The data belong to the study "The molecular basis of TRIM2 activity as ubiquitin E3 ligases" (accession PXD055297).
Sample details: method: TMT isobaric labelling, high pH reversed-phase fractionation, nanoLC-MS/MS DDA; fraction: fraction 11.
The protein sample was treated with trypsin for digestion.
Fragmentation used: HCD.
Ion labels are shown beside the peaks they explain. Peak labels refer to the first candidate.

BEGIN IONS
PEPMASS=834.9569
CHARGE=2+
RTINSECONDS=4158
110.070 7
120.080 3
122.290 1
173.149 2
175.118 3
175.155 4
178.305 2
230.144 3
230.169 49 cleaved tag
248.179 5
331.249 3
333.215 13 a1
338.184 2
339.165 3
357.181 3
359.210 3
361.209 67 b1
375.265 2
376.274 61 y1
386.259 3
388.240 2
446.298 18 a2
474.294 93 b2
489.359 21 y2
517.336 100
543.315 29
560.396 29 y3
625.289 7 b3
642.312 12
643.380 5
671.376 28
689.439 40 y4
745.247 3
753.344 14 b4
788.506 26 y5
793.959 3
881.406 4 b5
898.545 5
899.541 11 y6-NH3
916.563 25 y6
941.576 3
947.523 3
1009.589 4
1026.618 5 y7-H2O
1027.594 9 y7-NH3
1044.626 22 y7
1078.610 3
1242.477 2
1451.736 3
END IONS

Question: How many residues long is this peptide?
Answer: 10 residues.

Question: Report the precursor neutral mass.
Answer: 1667.899 Da, i.e. (m/z − 1.00728) × 2.

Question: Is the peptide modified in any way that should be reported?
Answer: The answer is yes: a TMT 6/10/11-plex tag on the N-terminus, trioxidation on C3 and a TMT 6/10/11-plex tag on K10.

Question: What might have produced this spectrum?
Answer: [+229.1629]-MIC[+47.9847]QQVEAIK[+229.1629]
Reliability: highly likely

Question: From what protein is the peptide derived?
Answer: RANBP2-like and GRIP domain-containing protein 5/6 (RGPD5, Q99666, Homo sapiens), residues 813 to 822 (other genes whose proteins hold it: 3).